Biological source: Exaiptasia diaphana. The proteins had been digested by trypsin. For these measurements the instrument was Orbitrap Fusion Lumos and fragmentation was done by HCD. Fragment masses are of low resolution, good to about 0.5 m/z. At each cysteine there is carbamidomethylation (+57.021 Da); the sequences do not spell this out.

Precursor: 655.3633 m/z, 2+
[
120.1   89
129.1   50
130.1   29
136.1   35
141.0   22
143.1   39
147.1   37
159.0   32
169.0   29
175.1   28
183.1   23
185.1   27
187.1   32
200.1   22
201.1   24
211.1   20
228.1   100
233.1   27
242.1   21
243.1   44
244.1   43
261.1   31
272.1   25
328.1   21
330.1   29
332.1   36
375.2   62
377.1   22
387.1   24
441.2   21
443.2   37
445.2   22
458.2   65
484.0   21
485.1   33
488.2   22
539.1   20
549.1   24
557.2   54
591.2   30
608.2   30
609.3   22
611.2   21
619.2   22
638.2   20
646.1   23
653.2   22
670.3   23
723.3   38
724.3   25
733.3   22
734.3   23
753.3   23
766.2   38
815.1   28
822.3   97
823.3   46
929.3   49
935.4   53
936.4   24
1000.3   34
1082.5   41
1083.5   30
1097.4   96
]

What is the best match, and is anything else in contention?
LNFIVDYIANK
Probability correct: 0.99
Also possible: n/a

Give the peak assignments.
immonium F: 120.1
y1-H2O: 129.1
immonium Y: 136.1
y1: 147.1
a2: 200.1
b2-NH3: 211.1
b2: 228.1
y2-H2O: 243.1
y2: 261.1
y3: 332.1
b3: 375.2
y4: 445.2
b4: 488.2
y5: 608.2
y6: 723.3
y7: 822.3
y7 iso1: 823.3
y8: 935.4
y8 iso1: 936.4
y9: 1082.5
y9 iso1: 1083.5

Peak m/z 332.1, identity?
The ion y3 gives the peak at m/z 332.1; it corresponds to the last 3 residues (ANK), charge 1+.

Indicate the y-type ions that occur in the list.
y1, y2, y3, y4, y5, y6, y7, y8 and y9.

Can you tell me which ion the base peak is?
You are looking at b2 at m/z 228.1, which corresponds to the first 2 residues (LN), charge 1+.

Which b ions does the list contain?
b2, b3 and b4.